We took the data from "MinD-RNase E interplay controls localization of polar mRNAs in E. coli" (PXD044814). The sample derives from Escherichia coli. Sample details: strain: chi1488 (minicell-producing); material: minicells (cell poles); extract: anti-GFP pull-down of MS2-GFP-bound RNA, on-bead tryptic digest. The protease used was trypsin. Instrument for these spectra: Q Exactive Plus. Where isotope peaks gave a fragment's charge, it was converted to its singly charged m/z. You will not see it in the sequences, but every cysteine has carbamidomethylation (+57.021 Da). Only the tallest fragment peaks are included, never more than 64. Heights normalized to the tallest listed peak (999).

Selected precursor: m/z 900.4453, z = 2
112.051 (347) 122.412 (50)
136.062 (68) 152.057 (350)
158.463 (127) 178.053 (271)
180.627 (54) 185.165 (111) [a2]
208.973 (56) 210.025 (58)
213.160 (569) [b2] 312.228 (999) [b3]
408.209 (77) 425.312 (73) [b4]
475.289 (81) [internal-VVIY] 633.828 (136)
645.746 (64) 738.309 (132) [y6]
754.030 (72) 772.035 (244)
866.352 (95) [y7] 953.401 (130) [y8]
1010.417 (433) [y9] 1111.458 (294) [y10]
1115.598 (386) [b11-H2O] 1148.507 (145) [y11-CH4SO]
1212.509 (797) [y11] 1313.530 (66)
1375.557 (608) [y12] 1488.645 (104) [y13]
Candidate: IVVIYTTGSQATM[Oxidation]DER
How sure: 99%
Lower-ranked matches: none close
Chemical formula: C76H126N20O28S; Calculated monoisotopic mass: 1798.8771 Da; Mass error: -0.6 ppm; Intensity explained: 71%; Bond coverage: 9 of 15; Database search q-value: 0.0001; Source protein: Beta-lactamase (blaTEM-1, Q4AE67); Location: 256-271; Neutral mass: 1798.876 Da